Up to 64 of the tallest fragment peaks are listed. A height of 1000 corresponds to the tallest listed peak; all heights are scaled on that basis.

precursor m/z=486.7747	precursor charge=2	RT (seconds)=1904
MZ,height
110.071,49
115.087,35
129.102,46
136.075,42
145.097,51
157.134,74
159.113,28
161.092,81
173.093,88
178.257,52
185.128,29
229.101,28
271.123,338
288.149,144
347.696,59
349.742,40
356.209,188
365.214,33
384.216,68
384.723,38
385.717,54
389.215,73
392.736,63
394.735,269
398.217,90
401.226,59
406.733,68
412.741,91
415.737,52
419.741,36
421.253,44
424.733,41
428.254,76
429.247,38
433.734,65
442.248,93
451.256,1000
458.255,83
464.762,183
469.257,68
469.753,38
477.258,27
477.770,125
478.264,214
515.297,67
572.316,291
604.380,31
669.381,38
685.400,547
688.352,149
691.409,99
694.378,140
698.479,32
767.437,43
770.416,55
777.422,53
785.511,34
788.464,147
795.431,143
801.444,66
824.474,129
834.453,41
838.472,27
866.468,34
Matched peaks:
| m/z | ion |
|---|---|
| 145.10 | internal TA-CO |
| 161.09 | y2+ |
| 173.09 | internal TA |
| 271.12 | b2-NH3+ |
| 288.15 | b2+ |
| 347.70 | b6-NH3++ |
| 356.21 | b6++ |
| 398.22 | b7-NH3++ |
| 406.73 | b7++ |
| 412.74 | y8-NH3++ |
| 421.25 | y8++ |
| 433.73 | b8-NH3++ |
| 442.25 | b8++ |
| 458.26 | b4+ |
| 477.77 | p-H2O++ |
| 478.26 | p-NH3++ |
| 515.30 | y5+ |
| 572.32 | y6+ |
| 685.40 | y7+ |
| 694.38 | b6-NH3+ |
| 795.43 | b7-NH3+ |
| 824.47 | y8-NH3+ |
| 866.47 | b8-NH3+ |
ID: MRLGPRTAA - near certain
Modified residues: none
Formula: C40H73N15O11S
Precursor error: +1.4 ppm
Explained intensity: 48%
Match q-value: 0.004

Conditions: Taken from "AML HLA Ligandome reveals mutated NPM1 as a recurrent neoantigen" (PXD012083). Derived from Homo sapiens. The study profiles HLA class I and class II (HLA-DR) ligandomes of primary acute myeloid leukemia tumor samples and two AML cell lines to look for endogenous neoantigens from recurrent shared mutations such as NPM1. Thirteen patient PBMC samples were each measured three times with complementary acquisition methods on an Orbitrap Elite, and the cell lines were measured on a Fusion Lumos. Conditions of this sample: clinical group: acute myeloid leukemia; extract: HLA-bound peptides (immunoprecipitation). The experiment did not involve protease digestion of the sample. Frag. method: HCD.